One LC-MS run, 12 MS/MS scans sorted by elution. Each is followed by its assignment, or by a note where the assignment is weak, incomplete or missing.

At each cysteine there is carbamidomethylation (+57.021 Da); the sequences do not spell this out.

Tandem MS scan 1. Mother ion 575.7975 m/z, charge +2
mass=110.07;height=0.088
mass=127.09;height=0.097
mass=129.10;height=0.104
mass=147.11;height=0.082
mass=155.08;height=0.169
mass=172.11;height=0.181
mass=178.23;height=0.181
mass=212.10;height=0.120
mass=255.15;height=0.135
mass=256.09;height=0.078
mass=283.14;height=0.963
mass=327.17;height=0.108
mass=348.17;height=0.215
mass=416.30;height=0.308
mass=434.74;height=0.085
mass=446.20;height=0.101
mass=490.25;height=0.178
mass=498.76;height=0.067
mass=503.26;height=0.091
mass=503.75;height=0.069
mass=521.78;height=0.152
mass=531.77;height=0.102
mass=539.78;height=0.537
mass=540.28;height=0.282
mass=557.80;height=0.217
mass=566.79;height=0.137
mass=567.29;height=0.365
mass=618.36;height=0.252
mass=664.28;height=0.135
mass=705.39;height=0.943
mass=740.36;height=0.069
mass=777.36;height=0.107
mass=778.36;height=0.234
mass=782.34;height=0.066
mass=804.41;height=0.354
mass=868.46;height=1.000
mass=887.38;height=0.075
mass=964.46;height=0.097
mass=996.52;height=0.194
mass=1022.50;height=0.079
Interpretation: (+26.02)-AGQYSSDLRK, possible
Interpreted peaks: {"147.11": "y1 +K", "416.30": "y3 +LR", "618.36": "y5 +SD", "705.39": "y6 +S", "868.46": "y7 +Y", "434.74": "y7++", "996.52": "y8 +Q", "498.76": "y8++", "155.08": "b2 +(+26.02)-AG", "283.14": "b3 +Q", "446.20": "b4 +Y", "129.10": "y1-H2O", "490.25": "y8-NH3++", "127.09": "a2", "255.15": "a3", "566.79": "precursor-H2O++", "567.29": "precursor-NH3++"}

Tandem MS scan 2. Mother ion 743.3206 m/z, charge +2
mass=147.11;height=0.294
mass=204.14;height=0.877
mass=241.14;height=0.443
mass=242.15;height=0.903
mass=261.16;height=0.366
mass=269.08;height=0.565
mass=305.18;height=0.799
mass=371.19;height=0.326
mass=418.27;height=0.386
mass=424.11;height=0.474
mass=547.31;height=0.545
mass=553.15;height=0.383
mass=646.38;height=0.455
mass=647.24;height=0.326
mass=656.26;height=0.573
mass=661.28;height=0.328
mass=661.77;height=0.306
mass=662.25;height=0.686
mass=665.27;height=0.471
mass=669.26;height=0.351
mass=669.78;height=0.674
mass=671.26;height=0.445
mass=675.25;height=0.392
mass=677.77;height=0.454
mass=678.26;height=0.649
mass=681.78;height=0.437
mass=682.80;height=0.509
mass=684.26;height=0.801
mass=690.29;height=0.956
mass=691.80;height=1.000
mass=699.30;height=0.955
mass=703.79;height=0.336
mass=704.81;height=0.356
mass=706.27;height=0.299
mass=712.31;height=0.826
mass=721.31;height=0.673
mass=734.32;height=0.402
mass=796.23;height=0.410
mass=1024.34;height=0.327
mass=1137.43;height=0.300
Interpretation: IQEEGTEVELTGK + an iron(III) ion in place of three protons (+52.911 Da) (site open), probable
Species: Bos taurus
Interpreted peaks: {"147.11": "y1 +K", "204.14": "y2 +G", "305.18": "y3 +T", "418.27": "y4 +L", "547.31": "y5 +E", "646.38": "y6 +V", "242.15": "b2 +IQ", "424.11": "b3 +E(+52.91)", "553.15": "b4 +E", "677.77": "y12-H2O++", "678.26": "y12-NH3++", "734.32": "precursor-H2O++"}

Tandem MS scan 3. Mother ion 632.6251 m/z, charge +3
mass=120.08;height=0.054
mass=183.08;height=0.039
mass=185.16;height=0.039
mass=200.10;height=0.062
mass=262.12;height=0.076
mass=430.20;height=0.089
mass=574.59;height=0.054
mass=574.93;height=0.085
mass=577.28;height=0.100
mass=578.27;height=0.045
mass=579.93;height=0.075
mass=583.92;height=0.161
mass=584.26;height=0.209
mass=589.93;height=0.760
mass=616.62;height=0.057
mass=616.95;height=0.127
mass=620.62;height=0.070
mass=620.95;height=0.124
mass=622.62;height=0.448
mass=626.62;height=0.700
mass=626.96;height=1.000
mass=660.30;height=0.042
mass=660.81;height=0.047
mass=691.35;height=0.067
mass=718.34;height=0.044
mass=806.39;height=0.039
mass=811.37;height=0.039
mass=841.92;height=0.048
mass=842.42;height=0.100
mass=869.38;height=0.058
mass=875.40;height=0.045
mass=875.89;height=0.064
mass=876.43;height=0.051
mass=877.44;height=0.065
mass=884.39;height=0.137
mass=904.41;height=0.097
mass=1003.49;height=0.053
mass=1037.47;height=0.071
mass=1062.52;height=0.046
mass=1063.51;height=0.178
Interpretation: not identified

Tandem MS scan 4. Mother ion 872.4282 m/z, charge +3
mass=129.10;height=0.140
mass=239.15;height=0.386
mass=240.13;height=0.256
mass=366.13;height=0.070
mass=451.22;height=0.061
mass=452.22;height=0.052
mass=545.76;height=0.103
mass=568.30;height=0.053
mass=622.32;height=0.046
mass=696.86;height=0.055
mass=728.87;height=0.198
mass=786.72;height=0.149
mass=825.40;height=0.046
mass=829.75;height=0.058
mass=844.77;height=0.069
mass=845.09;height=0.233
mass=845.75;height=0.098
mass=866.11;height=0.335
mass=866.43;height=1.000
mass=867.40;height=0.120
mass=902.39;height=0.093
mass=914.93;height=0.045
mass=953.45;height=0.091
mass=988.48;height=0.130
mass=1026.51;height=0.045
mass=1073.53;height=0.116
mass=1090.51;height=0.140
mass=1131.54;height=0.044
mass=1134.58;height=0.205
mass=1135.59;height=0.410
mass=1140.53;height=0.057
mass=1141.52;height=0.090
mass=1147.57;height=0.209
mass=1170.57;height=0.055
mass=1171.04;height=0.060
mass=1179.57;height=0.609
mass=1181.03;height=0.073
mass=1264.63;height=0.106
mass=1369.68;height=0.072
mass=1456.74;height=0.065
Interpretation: QKPDGIFQEDGPVIHQEM(+15.99)IGGFR at M+1, likely; else Q(+0.98)KPDGIFQEDGPVIHQEM(+15.99)IGGFR, unlikely
Deamidation and a 13C precursor both add about 1 Da.
Species: Bos taurus
Interpreted peaks, taking the likeliest candidate: {"825.40": "y7", "953.45": "y8 +Q", "1090.51": "y9 +H", "545.76": "y9++", "1456.74": "y13", "728.87": "y13++", "914.93": "y16++ +QED", "988.48": "y17++ +F", "1073.53": "y19++ +GI", "1179.57": "y21++ +PD", "786.72": "y21+++", "1026.51": "y9-CH4SO", "1147.57": "y21-CH4SO++", "1170.57": "y21-H2O++", "239.15": "b2-H2O", "240.13": "b2-NH3", "452.22": "b4-NH3", "622.32": "b6-NH3", "1140.53": "b10-H2O", "1141.52": "b10-NH3", "866.43": "precursor-NH3+++"}

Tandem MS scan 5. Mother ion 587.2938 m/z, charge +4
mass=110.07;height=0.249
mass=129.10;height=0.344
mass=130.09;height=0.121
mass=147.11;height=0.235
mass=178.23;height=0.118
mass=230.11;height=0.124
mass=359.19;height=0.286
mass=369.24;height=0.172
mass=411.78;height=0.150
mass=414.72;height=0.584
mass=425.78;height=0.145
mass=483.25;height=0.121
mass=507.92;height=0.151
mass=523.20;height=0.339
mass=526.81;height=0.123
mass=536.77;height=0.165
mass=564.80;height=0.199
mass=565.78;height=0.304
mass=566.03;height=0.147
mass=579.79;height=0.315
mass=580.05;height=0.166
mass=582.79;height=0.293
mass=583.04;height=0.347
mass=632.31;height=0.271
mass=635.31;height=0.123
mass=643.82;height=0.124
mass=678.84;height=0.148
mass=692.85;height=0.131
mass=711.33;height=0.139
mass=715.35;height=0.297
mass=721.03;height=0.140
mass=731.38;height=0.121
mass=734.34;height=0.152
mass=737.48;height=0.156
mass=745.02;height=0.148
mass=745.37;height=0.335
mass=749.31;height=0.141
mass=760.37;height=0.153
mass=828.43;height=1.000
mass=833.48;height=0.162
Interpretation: LKRPIELSDYIHPVCLPDK with an iron(III) ion in place of three protons (+52.911 Da); the site is not settled, probable
Species: Bos taurus
Interpreted peaks: {"147.11": "y1 +K", "359.19": "y3 +PD", "632.31": "y5 +CL", "731.38": "y6 +V", "828.43": "y7 +P", "414.72": "y7++", "483.25": "y8++ +H", "745.02": "y18+++", "369.24": "b6++", "425.78": "b7++ +L", "129.10": "y1-H2O", "130.09": "y1-NH3", "582.79": "precursor-H2O++++", "583.04": "precursor-NH3++++", "110.07": "immonium H"}

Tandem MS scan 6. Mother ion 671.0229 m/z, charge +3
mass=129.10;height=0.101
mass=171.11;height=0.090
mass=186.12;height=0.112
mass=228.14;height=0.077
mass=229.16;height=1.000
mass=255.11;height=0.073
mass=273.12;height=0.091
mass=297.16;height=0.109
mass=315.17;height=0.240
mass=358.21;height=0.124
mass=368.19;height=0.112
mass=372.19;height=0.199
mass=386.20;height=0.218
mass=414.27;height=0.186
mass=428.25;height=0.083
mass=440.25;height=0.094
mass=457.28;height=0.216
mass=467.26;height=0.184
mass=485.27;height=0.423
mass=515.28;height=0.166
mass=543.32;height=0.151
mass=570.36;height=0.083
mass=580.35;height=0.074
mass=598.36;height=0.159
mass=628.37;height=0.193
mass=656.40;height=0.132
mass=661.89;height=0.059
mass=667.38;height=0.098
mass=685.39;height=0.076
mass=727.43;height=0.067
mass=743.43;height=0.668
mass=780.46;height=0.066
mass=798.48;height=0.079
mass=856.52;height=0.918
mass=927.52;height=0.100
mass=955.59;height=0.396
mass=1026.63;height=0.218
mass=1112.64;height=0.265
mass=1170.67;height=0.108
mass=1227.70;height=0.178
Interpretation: IEDIPKEVLMDCAHLVK at M+1, possible; else TRARSSGPSQVPPPPSSFR, unlikely
Another sequence also explains some of the peaks.
Interpreted peaks, taking the likeliest candidate: {"129.10": "y1-H2O", "229.16": "y2-NH3"}

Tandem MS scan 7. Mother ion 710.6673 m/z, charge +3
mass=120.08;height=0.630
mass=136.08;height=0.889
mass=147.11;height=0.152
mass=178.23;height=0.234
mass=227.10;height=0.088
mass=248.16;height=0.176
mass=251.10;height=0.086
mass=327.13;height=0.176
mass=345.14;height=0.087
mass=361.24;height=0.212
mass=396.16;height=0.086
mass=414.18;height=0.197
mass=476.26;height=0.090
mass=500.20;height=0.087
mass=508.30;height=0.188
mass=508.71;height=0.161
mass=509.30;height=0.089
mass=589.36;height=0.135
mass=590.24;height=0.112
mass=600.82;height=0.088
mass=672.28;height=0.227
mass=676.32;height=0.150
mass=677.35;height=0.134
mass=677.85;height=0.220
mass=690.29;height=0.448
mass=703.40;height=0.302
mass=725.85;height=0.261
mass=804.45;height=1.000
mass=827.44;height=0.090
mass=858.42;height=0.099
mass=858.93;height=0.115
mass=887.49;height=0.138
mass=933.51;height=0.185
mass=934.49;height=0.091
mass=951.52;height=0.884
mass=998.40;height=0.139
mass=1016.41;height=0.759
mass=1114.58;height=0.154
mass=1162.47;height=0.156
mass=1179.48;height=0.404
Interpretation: EFHFEPNDYFTNEVLTK, confident
Calculated mass: 2128.9742 Da | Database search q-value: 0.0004 | Species: Mus musculus
Interpreted peaks: {"147.11": "y1 +K", "248.16": "y2 +T", "361.24": "y3 +L", "589.36": "y5 +EV", "703.40": "y6 +N", "804.45": "y7 +T", "951.52": "y8 +F", "476.26": "y8++", "1114.58": "y9 +Y", "414.18": "b3 +EFH", "690.29": "b5 +FE", "1016.41": "b8 +PND", "508.71": "b8++", "1179.48": "b9 +Y", "590.24": "b9++", "933.51": "y8-H2O", "934.49": "y8-NH3", "396.16": "b3-H2O", "672.28": "b5-H2O", "998.40": "b8-H2O", "500.20": "b8-NH3++", "1162.47": "b9-NH3", "227.10": "int(EP)", "327.13": "int(PND)", "345.14": "int(TNE)", "120.08": "immonium F", "136.08": "immonium Y"}

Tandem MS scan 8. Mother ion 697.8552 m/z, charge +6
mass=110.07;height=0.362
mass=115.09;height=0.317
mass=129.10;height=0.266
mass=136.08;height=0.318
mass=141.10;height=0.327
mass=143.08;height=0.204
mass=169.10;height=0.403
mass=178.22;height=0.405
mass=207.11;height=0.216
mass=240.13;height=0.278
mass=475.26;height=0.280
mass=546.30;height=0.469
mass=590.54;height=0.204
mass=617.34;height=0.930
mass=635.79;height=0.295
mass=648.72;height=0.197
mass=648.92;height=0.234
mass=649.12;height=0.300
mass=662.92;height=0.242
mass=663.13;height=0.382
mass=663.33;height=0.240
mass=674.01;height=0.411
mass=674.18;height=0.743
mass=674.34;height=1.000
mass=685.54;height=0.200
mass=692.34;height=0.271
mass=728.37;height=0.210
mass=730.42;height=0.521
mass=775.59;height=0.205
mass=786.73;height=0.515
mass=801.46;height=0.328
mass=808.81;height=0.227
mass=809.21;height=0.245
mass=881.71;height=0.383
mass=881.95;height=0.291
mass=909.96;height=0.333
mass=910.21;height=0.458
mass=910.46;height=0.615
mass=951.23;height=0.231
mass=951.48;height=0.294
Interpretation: AAPAAYDASDTHLQILGKPVMERWETPYMHALAAAAASR at M+1, probable
Calculated mass: 4180.0623 Da | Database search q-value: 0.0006 | Species: Mus musculus
Interpreted peaks: {"475.26": "y5", "546.30": "y6 +A", "617.34": "y7 +A", "730.42": "y8 +L", "801.46": "y9 +A", "951.48": "y17++", "786.73": "y21+++", "674.01": "y37^6", "143.08": "b2 +AA", "240.13": "b3 +P", "115.09": "a2", "110.07": "immonium H", "136.08": "immonium Y", "674.18": "y37^6 iso1", "674.34": "y37^6 iso2"}

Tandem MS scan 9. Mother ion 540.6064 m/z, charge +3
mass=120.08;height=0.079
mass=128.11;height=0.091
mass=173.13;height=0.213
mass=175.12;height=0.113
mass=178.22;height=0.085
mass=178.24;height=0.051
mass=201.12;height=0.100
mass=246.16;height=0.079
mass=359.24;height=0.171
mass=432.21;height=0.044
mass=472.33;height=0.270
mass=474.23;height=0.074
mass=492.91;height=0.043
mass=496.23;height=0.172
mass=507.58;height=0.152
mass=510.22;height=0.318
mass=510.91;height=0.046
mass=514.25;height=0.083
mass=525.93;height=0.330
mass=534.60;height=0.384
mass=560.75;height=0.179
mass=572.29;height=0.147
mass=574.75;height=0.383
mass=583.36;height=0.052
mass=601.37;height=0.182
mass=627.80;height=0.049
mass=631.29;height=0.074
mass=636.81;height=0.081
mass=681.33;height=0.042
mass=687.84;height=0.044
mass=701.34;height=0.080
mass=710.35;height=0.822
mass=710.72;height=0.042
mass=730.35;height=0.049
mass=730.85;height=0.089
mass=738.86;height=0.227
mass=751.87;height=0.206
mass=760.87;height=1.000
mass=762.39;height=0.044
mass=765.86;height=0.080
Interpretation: VTFELVYEELLAR and a calcium ion in place of two protons (+37.947 Da), position not fixed by the fragments, probable
Species: Bos taurus
Interpreted peaks: {"175.12": "y1 +R", "246.16": "y2 +A", "359.24": "y3 +L", "472.33": "y4 +L", "601.37": "y5 +E", "636.81": "y10++", "710.35": "y11++ +F", "760.87": "y12++ +T", "507.58": "y12+++", "201.12": "b2 +VT", "583.36": "y5-H2O", "701.34": "y11-H2O++", "751.87": "y12-H2O++", "173.13": "a2", "534.60": "precursor-H2O+++", "120.08": "immonium F"}

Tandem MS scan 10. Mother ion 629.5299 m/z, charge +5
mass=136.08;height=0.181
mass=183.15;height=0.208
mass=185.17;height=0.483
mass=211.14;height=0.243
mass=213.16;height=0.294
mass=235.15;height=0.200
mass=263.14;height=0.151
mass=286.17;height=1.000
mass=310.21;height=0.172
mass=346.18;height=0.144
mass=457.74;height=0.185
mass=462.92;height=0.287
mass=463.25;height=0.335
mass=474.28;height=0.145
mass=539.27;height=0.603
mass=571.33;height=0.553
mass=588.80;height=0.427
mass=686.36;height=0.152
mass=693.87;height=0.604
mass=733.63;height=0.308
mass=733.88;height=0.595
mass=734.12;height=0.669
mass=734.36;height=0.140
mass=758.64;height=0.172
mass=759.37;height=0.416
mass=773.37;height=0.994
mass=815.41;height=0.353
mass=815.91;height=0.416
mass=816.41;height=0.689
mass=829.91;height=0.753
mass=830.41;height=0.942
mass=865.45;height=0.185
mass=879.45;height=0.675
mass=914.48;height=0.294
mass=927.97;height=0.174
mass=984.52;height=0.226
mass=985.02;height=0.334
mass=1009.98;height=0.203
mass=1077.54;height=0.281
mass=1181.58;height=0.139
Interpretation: IVLLDESFHPLNELVPLVYVEDPKGNR + a calcium ion in place of two protons (+37.947 Da) (site open), probable
Species: Bos taurus
Interpreted peaks: {"346.18": "y3 +GNR", "474.28": "y4 +K", "571.33": "y5 +P", "286.17": "y5++", "686.36": "y6 +D", "815.41": "y7 +E", "914.48": "y8 +V", "457.74": "y8++", "1077.54": "y9 +Y", "539.27": "y9++", "588.80": "y10++ +V", "693.87": "y12++ +PL", "462.92": "y12+++", "213.16": "b2 +IV", "773.37": "b13++", "829.91": "b14++ +L", "879.45": "b15++ +V", "927.97": "b16++ +P", "984.52": "b17++ +L", "185.17": "a2", "183.15": "int(PL-CO)", "211.14": "int(PL)", "235.15": "int(VY-CO)", "263.14": "int(VY)", "310.21": "int(LVP)", "136.08": "immonium Y", "463.25": "y12+++ iso1", "830.41": "b14++ iso1", "985.02": "b17++ iso1"}

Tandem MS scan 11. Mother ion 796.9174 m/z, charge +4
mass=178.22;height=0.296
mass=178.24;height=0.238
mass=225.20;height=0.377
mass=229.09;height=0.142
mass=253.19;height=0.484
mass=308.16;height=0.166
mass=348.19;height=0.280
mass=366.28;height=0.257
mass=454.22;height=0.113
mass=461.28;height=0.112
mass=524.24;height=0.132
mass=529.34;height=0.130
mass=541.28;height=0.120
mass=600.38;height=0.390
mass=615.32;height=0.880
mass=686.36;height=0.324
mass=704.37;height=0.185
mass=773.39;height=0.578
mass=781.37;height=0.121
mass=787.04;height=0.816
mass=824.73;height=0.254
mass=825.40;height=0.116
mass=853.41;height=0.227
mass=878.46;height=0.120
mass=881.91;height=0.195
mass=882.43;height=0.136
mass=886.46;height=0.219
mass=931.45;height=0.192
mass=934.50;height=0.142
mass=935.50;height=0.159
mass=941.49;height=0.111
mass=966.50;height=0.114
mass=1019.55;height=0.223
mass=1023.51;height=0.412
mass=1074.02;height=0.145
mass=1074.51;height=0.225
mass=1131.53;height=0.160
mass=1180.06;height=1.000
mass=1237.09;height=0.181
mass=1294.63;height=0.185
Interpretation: (+26.02)-LLIYAILPDGEVVGDSARYEIEHCLANK, possible
Interpreted peaks: {"853.41": "y14++", "881.91": "y15++ +G", "931.45": "y16++ +V", "1074.02": "y19++ +GEV", "1131.53": "y20++ +D", "1180.06": "y21++ +P", "787.04": "y21+++", "824.73": "y22+++ +L", "253.19": "b2 +(+26.02)-LL", "366.28": "b3 +I", "529.34": "b4 +Y", "600.38": "b5 +A", "225.20": "a2", "348.19": "int(IYA)", "461.28": "int(LIYA)"}

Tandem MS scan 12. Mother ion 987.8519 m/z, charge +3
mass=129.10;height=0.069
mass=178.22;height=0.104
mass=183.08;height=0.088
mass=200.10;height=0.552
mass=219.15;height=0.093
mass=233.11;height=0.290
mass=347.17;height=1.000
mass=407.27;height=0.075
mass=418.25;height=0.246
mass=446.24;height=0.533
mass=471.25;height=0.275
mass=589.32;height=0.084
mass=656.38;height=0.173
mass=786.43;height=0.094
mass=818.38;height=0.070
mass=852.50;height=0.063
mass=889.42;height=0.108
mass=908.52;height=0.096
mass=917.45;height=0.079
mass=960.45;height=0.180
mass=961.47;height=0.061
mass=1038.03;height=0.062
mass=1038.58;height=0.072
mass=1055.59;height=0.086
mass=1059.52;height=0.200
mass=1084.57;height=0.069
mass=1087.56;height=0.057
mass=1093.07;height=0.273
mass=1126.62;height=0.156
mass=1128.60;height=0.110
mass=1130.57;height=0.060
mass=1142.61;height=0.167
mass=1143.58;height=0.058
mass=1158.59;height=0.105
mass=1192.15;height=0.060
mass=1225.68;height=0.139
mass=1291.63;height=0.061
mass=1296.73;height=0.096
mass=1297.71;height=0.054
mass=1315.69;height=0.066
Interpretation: AQFVPLPVSVSVEFAVAATDCIAKEVVD, probable
Calculated mass: 2960.5205 Da | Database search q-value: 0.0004 | Species: Bos taurus
Interpreted peaks: {"233.11": "y2 +VD", "589.32": "y5 +KEV", "1291.63": "y12", "200.10": "b2 +AQ", "347.17": "b3 +F", "446.24": "b4 +V", "656.38": "b6 +PL", "852.50": "b8 +PV", "1315.69": "b25++", "183.08": "b2-NH3", "418.25": "a4", "407.27": "int(VPLP)"}

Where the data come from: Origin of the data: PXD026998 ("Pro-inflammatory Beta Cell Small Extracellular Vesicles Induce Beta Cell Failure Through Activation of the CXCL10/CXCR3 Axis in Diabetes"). organism=Mus musculus. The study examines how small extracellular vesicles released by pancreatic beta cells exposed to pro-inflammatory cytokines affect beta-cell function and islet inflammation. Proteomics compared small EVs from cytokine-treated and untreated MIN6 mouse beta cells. The sample: strain: MIN6; material: small extracellular vesicles from beta cells; treatment: pro-inflammatory cytokines. Protease: trypsin. MS/MS on Orbitrap Fusion Lumos, fragmentation by HCD.